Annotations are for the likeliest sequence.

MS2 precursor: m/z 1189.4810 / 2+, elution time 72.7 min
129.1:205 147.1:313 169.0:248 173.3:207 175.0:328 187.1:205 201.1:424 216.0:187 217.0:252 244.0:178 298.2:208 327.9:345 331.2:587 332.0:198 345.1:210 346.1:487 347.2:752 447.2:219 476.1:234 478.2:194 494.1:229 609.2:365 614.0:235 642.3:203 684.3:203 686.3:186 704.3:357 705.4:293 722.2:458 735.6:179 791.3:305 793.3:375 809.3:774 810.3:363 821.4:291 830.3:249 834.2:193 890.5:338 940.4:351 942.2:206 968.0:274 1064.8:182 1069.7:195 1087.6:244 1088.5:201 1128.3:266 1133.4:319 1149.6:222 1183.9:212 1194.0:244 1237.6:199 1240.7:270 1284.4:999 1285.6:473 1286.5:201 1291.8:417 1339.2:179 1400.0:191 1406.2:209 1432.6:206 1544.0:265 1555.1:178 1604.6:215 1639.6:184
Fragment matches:
147.1 y1
494.1 y3
609.2 y4
722.2 y5
809.3 y6
940.4 y7
1284.4 y10
187.1 b2
890.5 b8
129.1 y1-H2O
347.2 y2-H2O
476.1 y3-H2O
791.3 y6-H2O
1087.6 y18-H2O^2
169.0 b2-H2O
298.2 b3-H2O
642.3 b6-H2O
1639.6 b15-NH3
810.3 y6 iso1
ID: VSEETNDDGFSQEMSLDEW[Dioxidation]K
Match probability: 90%
Modified residues: dioxidation on W19 | Chemical formula: C98H144N24O43S | Theoretical neutral mass: 2376.9540 Da | Intensity explained: 37% | Measured neutral mass: 2376.947 Da

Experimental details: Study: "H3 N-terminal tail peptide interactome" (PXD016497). Taxon: Xenopus laevis. Recorded for this sample: material: egg extract; extract: biotinylated H3.3 N-terminal tail peptide pull-down, streptavidin beads. Enzymatic digestion was performed using trypsin. The mass spectrometer used was Orbitrap Fusion, with HCD as the fragmentation method. Low-resolution MS/MS; allow 0.5 m/z on fragment masses.